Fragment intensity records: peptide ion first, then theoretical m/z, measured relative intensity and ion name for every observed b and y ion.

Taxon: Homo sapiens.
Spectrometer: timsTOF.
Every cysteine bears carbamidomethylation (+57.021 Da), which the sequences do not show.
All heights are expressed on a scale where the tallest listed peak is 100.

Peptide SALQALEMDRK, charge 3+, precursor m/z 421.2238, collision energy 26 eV
```
275.144	66% (y4++)
303.214	62% (y2)
418.241	100% (y3)
471.256	77% (b5)
549.281	16% (y4)
552.298	43% (y9++)
678.324	81% (y5)
791.408	49% (y6)
862.445	38% (y7)
```

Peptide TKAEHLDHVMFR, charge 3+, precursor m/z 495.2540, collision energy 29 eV
```
301.187	31% (b3)
322.187	55% (y2)
345.181	75% (y5++)
402.695	58% (y6++)
430.230	28% (b4)
453.228	43% (y3)
459.237	82% (y7++)
466.733	52% (b8++)
527.766	65% (y8++)
552.296	69% (y4)
567.289	31% (b5)
592.287	53% (y9++)
627.806	61% (y10++)
689.355	50% (y5)
691.854	22% (y11++)
795.400	36% (b7)
804.382	100% (y6)
917.466	52% (y7)
1054.525	6% (y8)
1183.568	29% (y9)
```

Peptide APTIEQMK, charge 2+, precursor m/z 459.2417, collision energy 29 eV
```
278.153	53% (y2)
406.212	39% (y3)
535.254	63% (y4)
640.330	31% (b6)
648.339	100% (y5)
749.386	99% (y6)
846.439	23% (y7)
```

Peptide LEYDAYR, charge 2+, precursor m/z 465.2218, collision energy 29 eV
```
243.134	18% (b2)
338.182	46% (y2)
409.219	50% (y3)
521.224	50% (b4)
524.246	44% (y4)
687.310	52% (y5)
816.352	100% (y6)
```

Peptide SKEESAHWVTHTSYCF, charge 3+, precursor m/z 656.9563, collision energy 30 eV
```
326.117	95% (y2)
345.177	59% (b3)
474.219	85% (b4)
489.180	65% (y3)
600.761	95% (y9++)
740.844	76% (b13++)
769.348	16% (b7)
812.846	100% (y13++)
822.376	62% (b14++)
877.367	56% (y14++)
902.391	47% (b15++)
955.427	11% (b8)
1155.543	40% (b10)
1200.514	70% (y9)
1292.602	24% (b11)
```

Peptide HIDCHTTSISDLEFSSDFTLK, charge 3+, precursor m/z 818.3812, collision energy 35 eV
```
361.245	44% (y3)
366.177	49% (b3)
433.185	43% (b7++)
476.701	100% (b8++)
508.313	6% (y4)
533.243	49% (b9++)
576.759	51% (b10++)
623.340	52% (y5)
634.272	94% (b11++)
663.267	33% (b5)
690.814	48% (b12++)
694.833	41% (y12++)
710.372	59% (y6)
755.336	25% (b13++)
764.314	33% (b6)
797.404	41% (y7)
865.362	50% (b7)
944.472	43% (y8)
973.415	35% (b17++)
1073.515	33% (y9)
1154.015	31% (b20++)
1186.599	14% (y10)
1301.626	35% (y11)
1388.658	35% (y12)
```

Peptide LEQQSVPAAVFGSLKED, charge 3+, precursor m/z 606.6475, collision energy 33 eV
```
371.193	31% (b3)
391.182	42% (y3)
499.251	9% (b4)
504.266	34% (y4)
586.283	24% (b5)
591.298	15% (y5)
648.320	36% (y6)
685.352	52% (b6)
778.428	42% (b15++)
795.388	100% (y7)
853.441	31% (b8)
894.457	36% (y8)
924.479	60% (b9)
1036.531	30% (y10)
1133.584	26% (y11)
```

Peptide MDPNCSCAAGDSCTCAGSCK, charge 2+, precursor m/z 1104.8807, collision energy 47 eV
```
307.143	100% (y2)
451.197	70% (y4)
783.312	52% (y7)
865.264	16% (b7)
936.301	51% (b8)
1007.338	23% (b9)
1030.375	19% (y9)
1064.359	23% (b10)
1145.402	27% (y10)
1202.423	36% (y11)
```